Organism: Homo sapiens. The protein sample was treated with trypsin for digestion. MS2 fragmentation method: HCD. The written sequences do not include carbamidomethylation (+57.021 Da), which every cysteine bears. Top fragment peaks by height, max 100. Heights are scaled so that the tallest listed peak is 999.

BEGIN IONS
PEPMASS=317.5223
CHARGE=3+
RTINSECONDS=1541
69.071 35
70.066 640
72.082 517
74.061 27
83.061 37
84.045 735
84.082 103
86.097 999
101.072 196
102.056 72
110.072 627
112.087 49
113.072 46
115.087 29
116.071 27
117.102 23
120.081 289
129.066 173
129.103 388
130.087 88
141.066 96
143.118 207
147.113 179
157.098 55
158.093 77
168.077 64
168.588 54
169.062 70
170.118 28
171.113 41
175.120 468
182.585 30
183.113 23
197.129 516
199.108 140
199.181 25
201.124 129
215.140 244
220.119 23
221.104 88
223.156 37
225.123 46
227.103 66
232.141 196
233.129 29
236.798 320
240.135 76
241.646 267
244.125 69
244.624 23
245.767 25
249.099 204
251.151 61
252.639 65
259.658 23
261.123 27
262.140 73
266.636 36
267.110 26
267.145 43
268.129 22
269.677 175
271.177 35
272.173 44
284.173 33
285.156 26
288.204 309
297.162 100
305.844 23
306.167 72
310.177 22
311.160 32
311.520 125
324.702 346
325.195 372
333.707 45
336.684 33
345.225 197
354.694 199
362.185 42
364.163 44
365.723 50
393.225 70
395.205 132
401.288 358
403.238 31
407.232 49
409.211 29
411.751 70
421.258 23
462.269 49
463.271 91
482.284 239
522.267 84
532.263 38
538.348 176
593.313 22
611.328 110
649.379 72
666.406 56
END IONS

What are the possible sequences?
QGVQHLLR 99%

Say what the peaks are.
mz,ion
175.120,y1
288.204,y2
401.288,y3
538.348,y4
269.677,y4^2
666.406,y5
333.707,y5^2
411.751,y7^2
285.156,b3
271.177,y2-NH3
649.379,y5-NH3
325.195,y5-NH3^2
403.238,y7-NH3^2
168.077,b2-H2O
169.062,b2-NH3
267.145,b3-H2O
268.129,b3-NH3
395.205,b4-H2O
532.263,b5-H2O
266.636,b5-H2O^2
101.072,a1
158.093,a2
311.520,parent-H2O^3
72.082,V immonium
84.045,Q-NH3 immonium
86.097,L/I immonium
110.072,H immonium
112.087,R-NH3 immonium